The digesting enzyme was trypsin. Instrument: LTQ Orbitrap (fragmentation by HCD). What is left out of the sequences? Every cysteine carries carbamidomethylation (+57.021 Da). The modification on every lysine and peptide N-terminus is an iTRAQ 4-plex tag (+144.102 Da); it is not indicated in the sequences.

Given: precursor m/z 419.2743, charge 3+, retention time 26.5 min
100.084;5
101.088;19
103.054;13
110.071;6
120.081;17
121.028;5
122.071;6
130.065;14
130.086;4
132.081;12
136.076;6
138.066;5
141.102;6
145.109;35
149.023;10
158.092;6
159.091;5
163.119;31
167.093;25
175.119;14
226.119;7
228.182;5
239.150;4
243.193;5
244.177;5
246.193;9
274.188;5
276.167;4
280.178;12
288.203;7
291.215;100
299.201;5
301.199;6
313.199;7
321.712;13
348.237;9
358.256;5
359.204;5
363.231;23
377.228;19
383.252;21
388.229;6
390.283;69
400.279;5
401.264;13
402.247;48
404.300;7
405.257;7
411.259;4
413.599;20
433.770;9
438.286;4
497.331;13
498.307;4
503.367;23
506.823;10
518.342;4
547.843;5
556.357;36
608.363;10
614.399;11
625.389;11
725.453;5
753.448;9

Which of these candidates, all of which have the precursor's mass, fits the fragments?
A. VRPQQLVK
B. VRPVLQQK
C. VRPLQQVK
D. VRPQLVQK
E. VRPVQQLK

Option A, VRPQQLVK.

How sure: 99%
Ion assignments:
145.109 tag ion
226.119 int. PQ
244.177 b(1)
274.188 y(1)-NH3
291.215 y(1)
313.199 b(4)^2
377.228 b(5)^2
383.252 b(2)-NH3
390.283 y(2)
400.279 b(2)
413.599 p-NH3^3
433.770 b(6)^2
497.331 b(3)
498.307 y(7)-NH3^2
503.367 y(3)
506.823 y(7)^2
608.363 b(4)-NH3
614.399 y(4)-NH3
625.389 b(4)
725.453 a(5)
753.448 b(5)